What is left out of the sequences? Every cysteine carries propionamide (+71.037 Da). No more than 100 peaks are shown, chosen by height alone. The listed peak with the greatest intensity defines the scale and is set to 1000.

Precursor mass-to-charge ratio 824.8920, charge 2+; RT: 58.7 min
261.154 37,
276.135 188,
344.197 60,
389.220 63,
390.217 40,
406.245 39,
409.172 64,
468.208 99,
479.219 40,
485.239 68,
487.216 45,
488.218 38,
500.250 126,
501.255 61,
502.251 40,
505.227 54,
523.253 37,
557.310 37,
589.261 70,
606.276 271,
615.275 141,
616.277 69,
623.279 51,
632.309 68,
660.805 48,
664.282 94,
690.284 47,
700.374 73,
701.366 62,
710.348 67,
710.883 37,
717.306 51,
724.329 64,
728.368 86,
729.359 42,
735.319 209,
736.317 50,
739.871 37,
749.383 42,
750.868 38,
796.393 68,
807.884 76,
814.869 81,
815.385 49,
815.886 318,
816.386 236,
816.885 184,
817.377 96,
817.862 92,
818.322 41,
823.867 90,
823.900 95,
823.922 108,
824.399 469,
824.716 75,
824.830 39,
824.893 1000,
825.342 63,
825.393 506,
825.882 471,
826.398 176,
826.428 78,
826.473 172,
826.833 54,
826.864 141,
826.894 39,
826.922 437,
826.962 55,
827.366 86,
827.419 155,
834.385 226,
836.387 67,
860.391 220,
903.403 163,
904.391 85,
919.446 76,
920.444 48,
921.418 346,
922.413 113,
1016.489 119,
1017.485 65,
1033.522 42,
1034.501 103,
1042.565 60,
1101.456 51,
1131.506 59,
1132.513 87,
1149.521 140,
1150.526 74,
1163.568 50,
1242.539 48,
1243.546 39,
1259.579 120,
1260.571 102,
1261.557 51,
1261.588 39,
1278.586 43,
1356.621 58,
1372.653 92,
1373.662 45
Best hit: FQIQ(-17.03)DISVETEDNK
Confidence: 0.90
Modifications: ammonia loss on Q4; Formula: C71H109N17O28; Theoretical neutral mass: 1647.7628 Da; Error: +4.0 ppm; Share of listed intensity explained: 50%; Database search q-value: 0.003
Peaks accounted for: y2 at 261.154; b2 at 276.135; b3 at 389.220; internal-QIQ(-17.03)D at 468.208; y4-H2O at 487.216; b4 at 500.250; b4+i at 501.255; y4 at 505.227; y5 at 606.276; b5 at 615.275; b5+i at 616.277; b6-H2O at 710.348; y6-H2O at 717.306; b6 at 728.368; y6 at 735.319; y6+i at 736.317; b7 at 815.385; prec-H2O^2 at 815.886; prec-H2O^2+i at 816.386; prec-H2O^2+2i at 816.885; prec^2 at 824.893; prec^2+i at 825.393; y7 at 834.385; y8-H2O at 903.403; y8-NH3 at 904.391; y8 at 921.418; y8+i at 922.413; y9-H2O at 1016.489; y9-H2O+i at 1017.485; y9 at 1034.501; y10-H2O at 1131.506; y10-NH3 at 1132.513; y10 at 1149.521; y10+i at 1150.526; y11-H2O at 1242.539; y11-H2O+i at 1243.546; y12-NH3 at 1356.621

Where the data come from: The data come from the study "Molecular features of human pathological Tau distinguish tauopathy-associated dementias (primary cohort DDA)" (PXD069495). Source species: Homo sapiens. Experimental condition: material: cerebral cortex; clinical group: chronic traumatic encephalopathy; extract: sarkosyl-insoluble fraction. The protease used was trypsin. Instrument = timsTOF Pro.